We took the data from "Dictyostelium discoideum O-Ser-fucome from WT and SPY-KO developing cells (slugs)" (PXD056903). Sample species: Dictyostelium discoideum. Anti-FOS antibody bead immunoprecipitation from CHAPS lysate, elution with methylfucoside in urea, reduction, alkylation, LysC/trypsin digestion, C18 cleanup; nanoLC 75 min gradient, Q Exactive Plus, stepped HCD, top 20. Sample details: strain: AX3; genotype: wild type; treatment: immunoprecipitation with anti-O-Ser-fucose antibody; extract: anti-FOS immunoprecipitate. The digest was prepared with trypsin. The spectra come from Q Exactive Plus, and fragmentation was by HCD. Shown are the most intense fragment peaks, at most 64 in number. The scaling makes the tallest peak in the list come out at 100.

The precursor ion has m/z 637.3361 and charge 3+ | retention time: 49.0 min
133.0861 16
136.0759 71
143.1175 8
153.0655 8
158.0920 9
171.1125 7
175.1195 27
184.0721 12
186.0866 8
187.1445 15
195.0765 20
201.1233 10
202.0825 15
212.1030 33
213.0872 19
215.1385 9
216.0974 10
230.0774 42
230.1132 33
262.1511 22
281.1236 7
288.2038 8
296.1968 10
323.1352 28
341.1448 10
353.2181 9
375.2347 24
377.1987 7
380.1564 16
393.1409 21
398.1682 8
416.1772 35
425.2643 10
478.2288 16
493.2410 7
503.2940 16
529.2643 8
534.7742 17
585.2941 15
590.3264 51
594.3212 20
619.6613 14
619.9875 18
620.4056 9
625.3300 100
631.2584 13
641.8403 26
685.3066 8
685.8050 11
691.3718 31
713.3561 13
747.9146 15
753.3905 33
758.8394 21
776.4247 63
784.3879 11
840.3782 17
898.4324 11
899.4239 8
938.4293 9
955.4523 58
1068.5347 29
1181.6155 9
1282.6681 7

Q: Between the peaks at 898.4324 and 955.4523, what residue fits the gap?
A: The spacing comes out at 57.0199. That corresponds to glycine (G), residue mass 57.0215.

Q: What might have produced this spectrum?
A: [+42.0106]-STQGLVTLLGNAQC[+57.0215]HLR
Estimated confidence: 99%

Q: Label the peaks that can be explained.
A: 158.09 y(1)-NH3 | 175.12 y(1) | 213.09 b(2)-H2O | 288.20 y(2) | 341.14 b(3)-H2O | 398.17 b(4)-H2O | 416.18 b(4) | 425.26 y(3) | 478.23 y(8)^2 | 529.26 b(5) | 534.77 y(9)^2 | 585.29 y(4) | 594.32 y(16)^3 | 641.84 y(11)^2 | 691.37 y(12)^2 | 713.36 y(5) | 747.91 y(13)^2 | 776.42 y(14)^2 | 784.39 y(6) | 898.43 y(7) | 938.43 y(8)-NH3 | 955.45 y(8) | 1068.53 y(9) | 1181.62 y(10) | 1282.67 y(11)